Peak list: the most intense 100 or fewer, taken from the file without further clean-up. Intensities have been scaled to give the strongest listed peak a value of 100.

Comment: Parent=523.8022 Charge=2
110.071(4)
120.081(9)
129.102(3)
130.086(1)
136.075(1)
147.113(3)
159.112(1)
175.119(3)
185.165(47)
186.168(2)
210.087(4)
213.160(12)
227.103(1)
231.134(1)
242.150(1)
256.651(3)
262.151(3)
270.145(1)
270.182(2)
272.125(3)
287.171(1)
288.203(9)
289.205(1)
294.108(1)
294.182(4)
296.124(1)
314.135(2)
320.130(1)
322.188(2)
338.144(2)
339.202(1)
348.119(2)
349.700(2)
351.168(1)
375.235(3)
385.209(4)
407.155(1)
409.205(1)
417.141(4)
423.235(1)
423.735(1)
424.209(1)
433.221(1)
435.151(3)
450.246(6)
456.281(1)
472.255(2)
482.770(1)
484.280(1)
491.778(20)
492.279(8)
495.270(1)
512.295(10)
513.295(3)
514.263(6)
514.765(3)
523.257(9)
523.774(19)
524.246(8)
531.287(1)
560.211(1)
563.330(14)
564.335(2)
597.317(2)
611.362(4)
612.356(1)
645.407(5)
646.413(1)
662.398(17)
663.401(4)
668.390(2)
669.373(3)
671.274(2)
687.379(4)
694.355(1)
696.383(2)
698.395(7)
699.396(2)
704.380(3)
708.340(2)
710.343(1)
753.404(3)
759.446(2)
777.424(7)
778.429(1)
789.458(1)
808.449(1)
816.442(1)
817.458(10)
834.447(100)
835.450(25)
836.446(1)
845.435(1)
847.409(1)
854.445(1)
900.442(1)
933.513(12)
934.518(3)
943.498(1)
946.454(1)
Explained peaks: 322.19 is y2 +RF; 450.25 is y3 +Q; 563.33 is y4 +I; 662.40 is y5 +V; 777.42 is y6 +D; 834.45 is y7 +G; 933.51 is y8 +V; 213.16 is b2 +LV; 270.18 is b3 +G; 385.21 is b4 +D; 484.28 is b5 +V; 433.22 is y3-NH3; 816.44 is y7-H2O; 185.17 is a2; 456.28 is a5; 242.15 is int. IQ; 272.13 is int. VGD; 120.08 is imm F; 186.17 is a2 isotope; 564.34 is y4 isotope; 663.40 is y5 isotope; 778.43 is y6 isotope; 835.45 is y7 isotope; 836.45 is y7 2nd isotope; 934.52 is y8 isotope
Proposed peptides:
1) LVGDVIQRF 99%
Elemental formula: C48H79N13O13
Explained intensity: 55%
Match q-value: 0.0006
Species: Homo sapiens
Measured neutral mass: 1045.590 Da

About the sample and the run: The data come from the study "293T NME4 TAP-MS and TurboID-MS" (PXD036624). The sample is from Homo sapiens. Sample details: strain: HEK293T; material: cells; treatment: bait: NME4. Enzymatic digestion was performed using trypsin. Tandem mass spectra were obtained on Q Exactive HF by means of HCD fragmentation.